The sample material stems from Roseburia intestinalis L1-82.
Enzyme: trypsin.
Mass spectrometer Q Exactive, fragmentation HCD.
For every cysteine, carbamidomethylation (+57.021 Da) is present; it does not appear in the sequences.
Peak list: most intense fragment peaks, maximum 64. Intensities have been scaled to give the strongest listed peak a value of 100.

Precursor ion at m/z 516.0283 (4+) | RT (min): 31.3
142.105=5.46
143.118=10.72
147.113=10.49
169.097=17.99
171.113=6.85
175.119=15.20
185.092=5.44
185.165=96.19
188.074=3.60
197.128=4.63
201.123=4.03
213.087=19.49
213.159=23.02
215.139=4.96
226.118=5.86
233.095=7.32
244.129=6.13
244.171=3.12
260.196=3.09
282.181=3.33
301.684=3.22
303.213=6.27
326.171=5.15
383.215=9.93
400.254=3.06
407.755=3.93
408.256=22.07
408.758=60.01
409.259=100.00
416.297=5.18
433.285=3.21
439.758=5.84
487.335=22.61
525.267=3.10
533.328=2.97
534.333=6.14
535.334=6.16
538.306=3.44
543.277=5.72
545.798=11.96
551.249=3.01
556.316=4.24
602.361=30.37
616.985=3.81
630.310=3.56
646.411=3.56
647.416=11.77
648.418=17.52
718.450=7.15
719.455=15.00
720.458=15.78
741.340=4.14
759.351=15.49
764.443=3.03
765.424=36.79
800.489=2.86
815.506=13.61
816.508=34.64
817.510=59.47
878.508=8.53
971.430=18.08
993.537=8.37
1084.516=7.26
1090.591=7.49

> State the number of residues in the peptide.
It has 18 residues.

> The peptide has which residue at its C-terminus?
Arginine, written R.

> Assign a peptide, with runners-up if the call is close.
VIGLDKESEPDIYN[+0.9840]AIKR
Probability correct: 99%

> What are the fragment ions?
y1 at 175.119, y2 at 303.213, y3 at 416.297, y4 at 487.335, y4++ at 244.171, y5 at 602.361, y5++ at 301.684, y6 at 765.424, y6++ at 383.215, y7 at 878.508, y7++ at 439.758, y8 at 993.537, y9 at 1090.591, y9++ at 545.798, y16+++ at 616.985, b2 at 213.159, a2 at 185.165, int(PDI) at 326.171

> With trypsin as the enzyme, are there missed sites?
2 left uncut: after K6 and K17.

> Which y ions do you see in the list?
y1, y2, y3, y4, y5, y6, y7, y8, y9 and y16.

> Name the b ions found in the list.
b2.